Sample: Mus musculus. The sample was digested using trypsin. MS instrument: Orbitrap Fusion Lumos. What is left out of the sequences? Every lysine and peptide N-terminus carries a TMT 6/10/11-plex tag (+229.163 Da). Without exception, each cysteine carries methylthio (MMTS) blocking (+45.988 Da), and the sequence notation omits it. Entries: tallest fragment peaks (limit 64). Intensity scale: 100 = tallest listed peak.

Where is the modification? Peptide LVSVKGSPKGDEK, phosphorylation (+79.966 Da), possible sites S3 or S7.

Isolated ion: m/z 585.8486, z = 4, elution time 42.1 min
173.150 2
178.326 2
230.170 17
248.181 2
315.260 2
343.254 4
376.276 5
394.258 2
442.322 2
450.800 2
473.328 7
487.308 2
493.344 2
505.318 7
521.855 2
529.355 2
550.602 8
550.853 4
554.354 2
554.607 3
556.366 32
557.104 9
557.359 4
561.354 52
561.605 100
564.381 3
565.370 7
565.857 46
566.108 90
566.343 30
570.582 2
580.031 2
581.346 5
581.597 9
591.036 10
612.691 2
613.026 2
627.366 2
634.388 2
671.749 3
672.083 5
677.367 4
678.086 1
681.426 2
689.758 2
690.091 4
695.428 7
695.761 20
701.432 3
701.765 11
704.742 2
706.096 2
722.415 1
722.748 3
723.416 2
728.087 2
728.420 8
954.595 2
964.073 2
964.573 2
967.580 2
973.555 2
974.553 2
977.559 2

When tested against b5^2 at 493.344, b6^2 at 521.855 and b3 at 529.355, the placement at S7 holds and the placement at S3 does not. The answer is S7, corresponding to LVSVKGS[Phospho]PKGDEK.

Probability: 0.99
Ion assignments: 561.605 -> precursor-98^4 13C, 561.354 -> precursor-98^4, 556.366 -> b7-98^2, 566.343 -> y6^2, 230.170 -> cleaved tag, 581.597 -> precursor-17^4, 505.318 -> y2, 376.276 -> y1, 581.346 -> precursor-18^4, 343.254 -> b1, 677.367 -> y4, 613.026 -> b11^3 13C, 493.344 -> b5^2, 442.322 -> b2, 521.855 -> b6^2, 529.355 -> b3, 315.260 -> a1, 627.366 -> int PKGD, 612.691 -> b11^3, 487.308 -> y2-18